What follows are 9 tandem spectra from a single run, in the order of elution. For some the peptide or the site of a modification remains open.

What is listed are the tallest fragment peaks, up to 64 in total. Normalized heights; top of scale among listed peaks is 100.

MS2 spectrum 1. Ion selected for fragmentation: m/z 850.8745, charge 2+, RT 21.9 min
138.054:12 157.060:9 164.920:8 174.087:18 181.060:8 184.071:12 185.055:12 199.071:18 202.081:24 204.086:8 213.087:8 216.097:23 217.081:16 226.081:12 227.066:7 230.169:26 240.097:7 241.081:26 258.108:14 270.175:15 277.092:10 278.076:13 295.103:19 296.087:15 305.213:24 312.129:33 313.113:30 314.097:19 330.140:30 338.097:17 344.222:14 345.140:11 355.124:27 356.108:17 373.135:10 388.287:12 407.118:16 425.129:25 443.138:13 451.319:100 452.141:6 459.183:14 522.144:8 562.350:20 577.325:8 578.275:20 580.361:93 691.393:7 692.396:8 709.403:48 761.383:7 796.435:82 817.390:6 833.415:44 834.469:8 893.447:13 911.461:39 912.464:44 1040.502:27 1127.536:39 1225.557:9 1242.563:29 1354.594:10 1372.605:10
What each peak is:
y1+: 451.319
y2+: 580.361
y3+: 709.403
y4+: 796.435
y5+: 911.461
y6+: 1040.502
y7+: 1127.536
y8+: 1242.563
b2+: 202.081
b3+: 330.140
b4+: 459.183
y2-H2O+: 562.350
y3-H2O+: 691.393
y5-H2O+: 893.447
b2-H2O+: 184.071
b2-NH3+: 185.055
b3-H2O+: 312.129
b3-NH3+: 313.113
a2+: 174.087
int(SE-H2O): 199.071
int(SQ): 216.097
int(SE): 217.081
int(QE-H2O): 240.097
int(QE): 258.108
int(SQE): 345.140
int(QED-H2O): 355.124
int(QED): 373.135
intact tag: 305.213
y5+ M+1: 912.464
Call: NSQEDSEDSEEK[TMTpro]
Reliability: 99%
Explained intensity: 64% | Bond coverage: 10 of 11 | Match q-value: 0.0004 | Taxon: Mus musculus

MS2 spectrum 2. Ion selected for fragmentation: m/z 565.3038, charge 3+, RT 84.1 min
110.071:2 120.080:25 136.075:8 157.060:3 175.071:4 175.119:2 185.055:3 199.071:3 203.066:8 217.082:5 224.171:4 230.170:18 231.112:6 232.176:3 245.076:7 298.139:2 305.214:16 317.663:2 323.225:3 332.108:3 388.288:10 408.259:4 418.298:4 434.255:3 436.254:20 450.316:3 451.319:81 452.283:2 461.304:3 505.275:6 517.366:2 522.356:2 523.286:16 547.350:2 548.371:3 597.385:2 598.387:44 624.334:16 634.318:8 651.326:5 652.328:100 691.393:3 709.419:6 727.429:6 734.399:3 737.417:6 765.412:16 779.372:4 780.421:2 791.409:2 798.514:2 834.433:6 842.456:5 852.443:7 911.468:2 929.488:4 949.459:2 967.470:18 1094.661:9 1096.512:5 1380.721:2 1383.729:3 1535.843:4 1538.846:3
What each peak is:
y1+: 451.319
y2+: 598.387
y3+: 727.429
y4+: 842.456
y5+: 929.488
b1+: 436.254
b2+: 523.286
b3+: 652.328
b4+: 765.412
b5+: 852.443
b6+: 967.470
b7+: 1096.512
y3-H2O+: 709.419
b2-H2O+: 505.275
b3-H2O+: 634.318
b5-H2O+: 834.433
b6-H2O+: 949.459
a1+: 408.259
a3+: 624.334
a4+: 737.417
int(SD-CO): 175.071
int(SD-H2O): 185.055
int(SE-H2O): 199.071
int(SD): 203.066
int(SE): 217.082
int(DE): 245.076
int(SDE): 332.108
F immonium: 120.080
intact tag: 305.214
Call: [TMTpro]-MSEISDEFK[TMTpro]
Reliability: 99%
Explained intensity: 78% | Bond coverage: 8 of 8 | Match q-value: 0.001 | Taxon: Mus musculus

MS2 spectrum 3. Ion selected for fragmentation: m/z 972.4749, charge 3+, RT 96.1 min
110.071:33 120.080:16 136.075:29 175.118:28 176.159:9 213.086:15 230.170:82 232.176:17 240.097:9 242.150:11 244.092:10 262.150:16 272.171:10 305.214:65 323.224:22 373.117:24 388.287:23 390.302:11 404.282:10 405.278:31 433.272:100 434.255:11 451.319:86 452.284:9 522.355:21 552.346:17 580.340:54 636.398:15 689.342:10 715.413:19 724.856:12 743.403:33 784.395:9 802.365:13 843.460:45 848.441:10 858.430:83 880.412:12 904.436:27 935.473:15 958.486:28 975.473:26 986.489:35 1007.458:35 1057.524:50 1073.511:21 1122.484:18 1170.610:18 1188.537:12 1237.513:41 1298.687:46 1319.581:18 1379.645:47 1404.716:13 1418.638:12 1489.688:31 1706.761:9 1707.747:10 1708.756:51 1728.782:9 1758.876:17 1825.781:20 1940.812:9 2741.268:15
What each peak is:
y1+: 451.319
y2+: 522.355
y3+: 636.398
y6+: 958.486
y7+: 1073.511
y8+: 1188.537
y9+: 1319.581
y10+: 1418.638
y11+: 1489.688
b1+: 433.272
b2+: 580.340
b3+: 743.403
b4+: 858.430
b5+: 986.489
b6+: 1057.524
b7+: 1170.610
y13-NH3+: 1728.782
a1+: 405.278
a2+: 552.346
a3+: 715.413
int(LQ): 242.150
int(DQ): 244.092
F immonium: 120.080
Y immonium: 136.075
intact tag: 305.214
Call: [TMTpro]-QFYDQALQQAVMDDDANNAK[TMTpro] with a sodium ion in place of a proton (+21.982 Da); the site is not settled
Reliability: 90%
Taxon: Mus musculus

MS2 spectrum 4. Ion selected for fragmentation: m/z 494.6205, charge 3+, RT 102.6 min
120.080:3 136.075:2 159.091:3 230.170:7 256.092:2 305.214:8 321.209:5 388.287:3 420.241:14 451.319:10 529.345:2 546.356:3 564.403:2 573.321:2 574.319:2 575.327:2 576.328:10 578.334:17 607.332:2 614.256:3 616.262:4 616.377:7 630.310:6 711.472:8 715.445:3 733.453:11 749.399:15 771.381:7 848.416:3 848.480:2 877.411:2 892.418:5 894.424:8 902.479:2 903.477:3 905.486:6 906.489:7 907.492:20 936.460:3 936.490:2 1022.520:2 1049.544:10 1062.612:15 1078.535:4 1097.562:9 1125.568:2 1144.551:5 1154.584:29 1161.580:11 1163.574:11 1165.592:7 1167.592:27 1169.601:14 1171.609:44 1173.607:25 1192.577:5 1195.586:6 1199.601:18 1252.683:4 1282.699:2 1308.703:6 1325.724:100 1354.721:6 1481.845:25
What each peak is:
y1+: 451.319
y2+: 564.403
y3+: 711.472
y4+: 848.480
y6+: 1062.612
b1+: 420.241
b4+: 771.381
precursor+: 1481.845
F immonium: 120.080
intact tag: 305.214
Call: [TMTpro]-DLTDFLK[TMTpro], carrying a sodium ion in place of a proton (+21.982 Da) at an undetermined site
Reliability: 40%

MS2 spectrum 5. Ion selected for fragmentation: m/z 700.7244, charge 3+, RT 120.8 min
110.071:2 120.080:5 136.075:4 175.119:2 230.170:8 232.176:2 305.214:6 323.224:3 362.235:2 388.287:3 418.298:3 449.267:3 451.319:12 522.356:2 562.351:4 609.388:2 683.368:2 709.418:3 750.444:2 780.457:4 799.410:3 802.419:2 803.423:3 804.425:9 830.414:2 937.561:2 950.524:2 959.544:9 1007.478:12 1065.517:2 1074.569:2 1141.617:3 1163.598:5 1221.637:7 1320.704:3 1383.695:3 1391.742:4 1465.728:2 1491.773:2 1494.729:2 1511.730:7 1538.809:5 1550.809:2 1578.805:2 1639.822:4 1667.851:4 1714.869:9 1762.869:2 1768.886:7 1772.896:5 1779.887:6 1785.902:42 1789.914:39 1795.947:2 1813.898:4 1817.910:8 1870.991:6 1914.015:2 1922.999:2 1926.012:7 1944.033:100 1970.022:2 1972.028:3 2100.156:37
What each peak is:
y1+: 451.319
y2+: 522.356
y3+: 609.388
y6+: 937.561
y7+: 1074.569
y8+: 1221.637
y9+: 1320.704
y10+: 1391.742
y11+: 1538.809
b1+: 362.235
b2+: 449.267
b3+: 562.351
b4+: 709.418
b5+: 780.457
b8+: 1163.598
b11+: 1491.773
b12+: 1578.805
a12+: 1550.809
precursor+: 2100.156
F immonium: 120.080
intact tag: 305.214
Call: [TMTpro]-GSIFAVFDSIQSAK[TMTpro] + a sodium ion in place of a proton (+21.982 Da) (site open)
Reliability: 40%

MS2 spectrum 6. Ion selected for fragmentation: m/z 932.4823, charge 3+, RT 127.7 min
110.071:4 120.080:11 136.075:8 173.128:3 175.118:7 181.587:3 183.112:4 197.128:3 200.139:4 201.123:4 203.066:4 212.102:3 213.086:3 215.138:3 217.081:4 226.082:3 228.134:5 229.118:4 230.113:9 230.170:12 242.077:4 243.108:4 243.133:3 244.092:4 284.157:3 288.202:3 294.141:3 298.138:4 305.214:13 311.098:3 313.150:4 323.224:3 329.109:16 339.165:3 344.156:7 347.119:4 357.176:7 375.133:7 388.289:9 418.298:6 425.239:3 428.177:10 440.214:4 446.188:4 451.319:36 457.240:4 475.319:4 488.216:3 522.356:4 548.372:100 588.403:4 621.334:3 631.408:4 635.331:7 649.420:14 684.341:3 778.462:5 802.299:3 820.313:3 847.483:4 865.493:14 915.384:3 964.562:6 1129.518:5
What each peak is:
y1+: 451.319
y2+: 548.372
y3+: 649.420
y4+: 778.462
y5+: 865.493
y6+: 964.562
b2+: 203.066
b4+: 347.119
b5+: 446.188
b8+: 820.313
y3-H2O+: 631.408
y5-H2O+: 847.483
b3-H2O+: 242.077
b4-H2O+: 329.109
b5-H2O+: 428.177
b8-H2O+: 802.299
b9-H2O+: 915.384
b11-H2O+: 1129.518
int(TV-CO): 173.128
int(TV-H2O): 183.112
int(LT-H2O): 197.128
int(NL-CO): 200.139
int(TV): 201.123
int(TQ-H2O): 212.102
int(LT): 215.138
int(SE): 217.081
int(NL): 228.134
int(DL): 229.118
int(TQ): 230.113
int(QN): 243.108
int(LE): 243.133
int(QD): 244.092
int(TQN): 344.156
int(QDL): 357.176
int(MQD): 375.133
int(TQNL): 457.240
int(MQDL): 488.216
intact tag: 305.214
Call: DSGSVMQDLLTVTQNLEVSETPK[TMTpro]
Reliability: 90%
Explained intensity: 73% | Bond coverage: 10 of 22 | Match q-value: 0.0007 | Taxon: Mus musculus

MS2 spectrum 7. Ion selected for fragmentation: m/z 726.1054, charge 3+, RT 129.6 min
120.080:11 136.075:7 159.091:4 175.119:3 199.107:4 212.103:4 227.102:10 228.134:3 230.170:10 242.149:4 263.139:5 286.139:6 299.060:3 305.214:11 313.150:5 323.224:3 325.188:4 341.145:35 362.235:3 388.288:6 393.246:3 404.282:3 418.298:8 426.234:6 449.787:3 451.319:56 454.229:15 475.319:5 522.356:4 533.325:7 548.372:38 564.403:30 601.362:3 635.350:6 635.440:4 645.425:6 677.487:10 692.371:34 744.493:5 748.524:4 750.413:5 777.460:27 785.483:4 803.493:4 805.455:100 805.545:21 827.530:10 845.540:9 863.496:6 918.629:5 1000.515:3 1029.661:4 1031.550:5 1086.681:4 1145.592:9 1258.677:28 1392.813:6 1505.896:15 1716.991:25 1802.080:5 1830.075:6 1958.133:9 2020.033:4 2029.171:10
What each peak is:
y1+: 451.319
y2+: 564.403
y3+: 677.487
y4+: 748.524
y5+: 805.545
y6+: 918.629
b1+: 362.235
b2+: 475.319
b3+: 635.350
b4+: 692.371
b5+: 805.455
b7+: 1031.550
b8+: 1145.592
b9+: 1258.677
a5+: 777.460
int(PE-CO): 199.107
int(PE): 227.102
int(NL): 228.134
int(IGA): 242.149
int(PEN): 341.145
int(IPEN): 454.229
intact tag: 305.214
Call: [TMTpro]-GLC[Carbamidomethyl]GIPENLIGALLK[TMTpro]
Reliability: 99%
Explained intensity: 59% | Bond coverage: 13 of 14 | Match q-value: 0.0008 | Taxon: Mus musculus

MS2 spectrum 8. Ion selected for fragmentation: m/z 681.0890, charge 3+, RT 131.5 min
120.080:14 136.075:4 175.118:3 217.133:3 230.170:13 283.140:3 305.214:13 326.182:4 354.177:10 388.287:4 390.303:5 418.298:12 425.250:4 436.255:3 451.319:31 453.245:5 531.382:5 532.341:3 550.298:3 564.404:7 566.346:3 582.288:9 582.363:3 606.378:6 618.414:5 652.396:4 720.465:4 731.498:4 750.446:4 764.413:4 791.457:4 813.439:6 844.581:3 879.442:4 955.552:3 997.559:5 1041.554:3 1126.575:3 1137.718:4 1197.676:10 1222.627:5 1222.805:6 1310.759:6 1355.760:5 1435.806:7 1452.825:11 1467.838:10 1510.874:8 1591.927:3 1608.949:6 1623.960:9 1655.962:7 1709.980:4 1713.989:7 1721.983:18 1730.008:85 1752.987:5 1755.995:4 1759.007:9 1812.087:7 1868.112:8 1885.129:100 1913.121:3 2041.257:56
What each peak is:
y1+: 451.319
y4+: 813.439
y6+: 997.559
y8+: 1197.676
y9+: 1310.759
y11+: 1510.874
y12+: 1623.960
b1+: 418.298
b2+: 531.382
b3+: 618.414
b4+: 731.498
b5+: 844.581
a1+: 390.303
precursor+: 2041.257
intact tag: 305.214
Call: [TMTpro]-LLSLISIALPENK[TMTpro] with a sodium ion in place of a proton (+21.982 Da) (unlocalised)
Reliability: 90%
Taxon: Mus musculus

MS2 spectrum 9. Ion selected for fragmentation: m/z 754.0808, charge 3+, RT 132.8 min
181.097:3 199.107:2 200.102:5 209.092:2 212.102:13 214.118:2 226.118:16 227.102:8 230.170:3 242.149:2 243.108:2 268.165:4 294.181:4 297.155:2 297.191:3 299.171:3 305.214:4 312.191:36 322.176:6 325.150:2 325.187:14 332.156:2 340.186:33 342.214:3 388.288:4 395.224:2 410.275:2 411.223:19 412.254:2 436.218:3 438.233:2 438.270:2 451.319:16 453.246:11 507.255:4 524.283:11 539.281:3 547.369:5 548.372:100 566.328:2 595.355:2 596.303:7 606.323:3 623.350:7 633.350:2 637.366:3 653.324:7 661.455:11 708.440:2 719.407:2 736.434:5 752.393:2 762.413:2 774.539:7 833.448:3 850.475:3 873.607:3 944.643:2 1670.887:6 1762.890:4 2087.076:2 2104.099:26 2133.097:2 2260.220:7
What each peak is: no ion series assigned
Call: unknown

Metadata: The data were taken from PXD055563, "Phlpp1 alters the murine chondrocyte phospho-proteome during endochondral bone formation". The sample comes from Mus musculus. The study asks whether the phosphatases Phlpp1 and Phlpp2 regulate endochondral ossification and how their loss changes chondrocyte signaling. Chondrocytes from wild type, Phlpp1-/-, Phlpp2-/- and Phlpp1/2 double knockout mice were profiled by TMTpro-multiplexed total and phospho-proteomics, alongside transcriptomics. Sample conditions: material: chondrocytes; extract: total protein (unenriched); fraction: 10. Digested with trypsin. Tandem mass spectra were obtained on Orbitrap Fusion Lumos.